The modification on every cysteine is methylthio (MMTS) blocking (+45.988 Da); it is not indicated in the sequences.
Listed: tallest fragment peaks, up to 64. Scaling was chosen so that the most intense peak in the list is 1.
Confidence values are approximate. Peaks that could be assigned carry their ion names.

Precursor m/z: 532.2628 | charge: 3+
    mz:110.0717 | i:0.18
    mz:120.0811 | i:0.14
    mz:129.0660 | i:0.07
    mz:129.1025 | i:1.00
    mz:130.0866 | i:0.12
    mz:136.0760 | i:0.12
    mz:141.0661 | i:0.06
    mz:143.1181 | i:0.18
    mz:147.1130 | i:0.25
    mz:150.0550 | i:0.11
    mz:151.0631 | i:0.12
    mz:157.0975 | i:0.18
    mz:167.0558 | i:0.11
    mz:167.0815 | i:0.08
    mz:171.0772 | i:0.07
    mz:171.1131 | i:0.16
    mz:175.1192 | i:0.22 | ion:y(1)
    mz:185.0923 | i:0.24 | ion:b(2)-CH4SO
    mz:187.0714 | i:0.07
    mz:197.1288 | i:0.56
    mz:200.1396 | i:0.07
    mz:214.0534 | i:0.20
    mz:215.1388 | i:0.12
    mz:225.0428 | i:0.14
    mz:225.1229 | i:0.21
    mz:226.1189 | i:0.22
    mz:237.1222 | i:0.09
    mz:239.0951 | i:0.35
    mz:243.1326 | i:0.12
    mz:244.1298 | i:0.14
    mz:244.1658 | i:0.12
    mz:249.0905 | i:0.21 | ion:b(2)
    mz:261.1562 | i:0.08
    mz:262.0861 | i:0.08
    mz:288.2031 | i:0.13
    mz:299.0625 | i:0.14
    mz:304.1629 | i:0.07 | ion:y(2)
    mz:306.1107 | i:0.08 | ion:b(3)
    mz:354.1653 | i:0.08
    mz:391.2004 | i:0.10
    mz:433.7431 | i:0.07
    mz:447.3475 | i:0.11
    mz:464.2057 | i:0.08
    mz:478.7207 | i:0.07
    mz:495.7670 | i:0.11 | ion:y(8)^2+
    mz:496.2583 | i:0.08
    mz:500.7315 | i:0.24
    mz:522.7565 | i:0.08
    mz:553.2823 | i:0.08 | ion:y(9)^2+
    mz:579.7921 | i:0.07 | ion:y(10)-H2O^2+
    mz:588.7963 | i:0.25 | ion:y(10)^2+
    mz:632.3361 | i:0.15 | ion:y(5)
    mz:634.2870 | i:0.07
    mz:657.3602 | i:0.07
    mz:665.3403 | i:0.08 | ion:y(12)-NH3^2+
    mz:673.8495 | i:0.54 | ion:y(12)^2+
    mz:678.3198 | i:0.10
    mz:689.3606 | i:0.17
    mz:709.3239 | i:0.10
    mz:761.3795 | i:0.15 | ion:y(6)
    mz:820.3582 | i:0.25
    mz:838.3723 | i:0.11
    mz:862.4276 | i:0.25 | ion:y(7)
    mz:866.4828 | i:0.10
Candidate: TM[Oxidation]GIADKTENTLER
Confidence in the match: firm
Calculated mass: 1593.7668 Da; Error: -0.2 ppm; Matched intensity: 24%; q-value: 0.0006; Protein match: PHD finger protein 3 (PHF3, Q92576); Position in protein: 380-393; Observed mass: 1593.767 Da; Termini: one end was not made by the enzyme; Order not fixed by the main ion series: T1-M2, N10-L12

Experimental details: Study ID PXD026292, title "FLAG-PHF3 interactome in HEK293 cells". The specimen is from Homo sapiens. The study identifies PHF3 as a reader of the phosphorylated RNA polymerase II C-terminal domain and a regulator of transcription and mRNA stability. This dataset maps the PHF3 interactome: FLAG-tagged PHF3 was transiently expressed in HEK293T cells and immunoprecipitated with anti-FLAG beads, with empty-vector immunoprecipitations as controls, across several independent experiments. The sample: strain: HEK293T; material: cells (anti-FLAG immunoprecipitate); time: 48 h after transfection. For digestion, trypsin was used. How were the spectra acquired? On Q Exactive, using HCD.